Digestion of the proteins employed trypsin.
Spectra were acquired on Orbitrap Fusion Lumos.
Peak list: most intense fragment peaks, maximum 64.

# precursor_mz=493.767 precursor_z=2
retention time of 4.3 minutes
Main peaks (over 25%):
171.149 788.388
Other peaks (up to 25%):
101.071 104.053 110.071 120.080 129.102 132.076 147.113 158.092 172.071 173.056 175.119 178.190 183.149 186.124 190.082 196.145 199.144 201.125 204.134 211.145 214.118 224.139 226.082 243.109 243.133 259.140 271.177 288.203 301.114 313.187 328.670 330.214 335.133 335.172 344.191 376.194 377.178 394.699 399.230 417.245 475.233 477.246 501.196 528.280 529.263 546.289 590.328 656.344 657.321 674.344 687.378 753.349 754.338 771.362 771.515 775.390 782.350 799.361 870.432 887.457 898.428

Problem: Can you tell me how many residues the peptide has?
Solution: It contains 8 residues.

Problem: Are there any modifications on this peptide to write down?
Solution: Negative.

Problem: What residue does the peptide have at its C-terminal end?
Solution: Arginine (R)

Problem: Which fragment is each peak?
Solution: y1 (175.119); y2 (288.203); y3 (417.245); y4 (546.289); y5 (674.344); y6 (788.388); y6++ (394.699); y7 (887.457); b2 (199.144); b3 (313.187); y1-NH3 (158.092); y2-NH3 (271.177); y3-H2O (399.230); y4-H2O (528.280); y4-NH3 (529.263); y5-NH3 (657.321); y5-H2O++ (328.670); y6-NH3 (771.362); y7-NH3 (870.432); a2 (171.149); internal VN-CO (186.124); internal VN (214.118); internal NQ (243.109); internal EL (243.133); internal NQEE (501.196); Imm-Q (101.071)

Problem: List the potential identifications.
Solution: VVNQEELR [confident, 99%]

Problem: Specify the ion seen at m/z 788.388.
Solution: Ion y6 is the peak at m/z 788.388: the last 6 residues (NQEELR), charge 1+.